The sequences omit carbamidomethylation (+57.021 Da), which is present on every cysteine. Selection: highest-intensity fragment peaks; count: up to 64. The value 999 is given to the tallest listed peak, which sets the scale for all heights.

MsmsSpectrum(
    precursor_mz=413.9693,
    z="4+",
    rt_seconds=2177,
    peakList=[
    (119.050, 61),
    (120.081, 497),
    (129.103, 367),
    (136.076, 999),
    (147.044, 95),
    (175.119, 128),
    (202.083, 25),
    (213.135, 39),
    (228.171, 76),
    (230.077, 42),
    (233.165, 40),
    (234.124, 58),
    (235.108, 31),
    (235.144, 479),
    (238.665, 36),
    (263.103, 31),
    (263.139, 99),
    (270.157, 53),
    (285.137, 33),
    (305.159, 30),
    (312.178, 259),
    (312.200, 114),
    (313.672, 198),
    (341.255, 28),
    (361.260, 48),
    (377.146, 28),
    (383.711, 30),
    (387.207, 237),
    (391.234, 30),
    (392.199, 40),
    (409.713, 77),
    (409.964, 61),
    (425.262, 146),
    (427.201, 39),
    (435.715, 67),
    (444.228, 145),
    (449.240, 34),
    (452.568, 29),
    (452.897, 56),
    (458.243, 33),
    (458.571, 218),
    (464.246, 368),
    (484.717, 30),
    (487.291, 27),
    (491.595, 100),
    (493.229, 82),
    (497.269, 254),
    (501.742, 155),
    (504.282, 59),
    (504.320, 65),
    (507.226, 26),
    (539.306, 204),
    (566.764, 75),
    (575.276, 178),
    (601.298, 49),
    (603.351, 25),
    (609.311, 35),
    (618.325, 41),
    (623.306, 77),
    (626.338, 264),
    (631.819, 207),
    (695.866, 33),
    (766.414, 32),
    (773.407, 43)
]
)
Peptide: YVKIFDNFSNLHR, 99%
Precursor mass error: +0.6 ppm
Observed mass: 1651.848 Da
Interpreted peaks: 120.081 immonium F, 136.076 immonium Y, 175.119 y1, 202.083 int SN, 213.135 y3++, 228.171 int VK, 230.077 int DN, 235.108 int FS, 235.144 a2, 263.103 int FD, 263.139 b2, 270.157 y4++, 305.159 y5-NH3++, 312.178 y2, 313.672 y5++, 341.255 int VKI, 377.146 int FDN, 383.711 b6++, 387.207 y6++, 391.234 b3, 409.713 precursor-NH3++++, 409.964 precursor-NH3++++ isotope, 425.262 y3, 435.715 y7-NH3++, 444.228 y7++, 464.246 y11+++, 487.291 b4-NH3, 493.229 y8-NH3++, 497.269 y12+++, 501.742 y8++, 504.282 int KIFD, 504.320 b4, 539.306 y4, 566.764 y9-NH3++, 575.276 y9++, 609.311 y5-NH3, 623.306 y10-NH3++, 626.338 y5, 631.819 y10++, 695.866 y11++, 766.414 b6, 773.407 y6

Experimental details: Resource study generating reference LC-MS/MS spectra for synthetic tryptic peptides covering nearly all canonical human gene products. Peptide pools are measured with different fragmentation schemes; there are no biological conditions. Recorded for this sample: run type: standard. Fragmentation by HCD. No biological sample was used; the peptides were synthesised.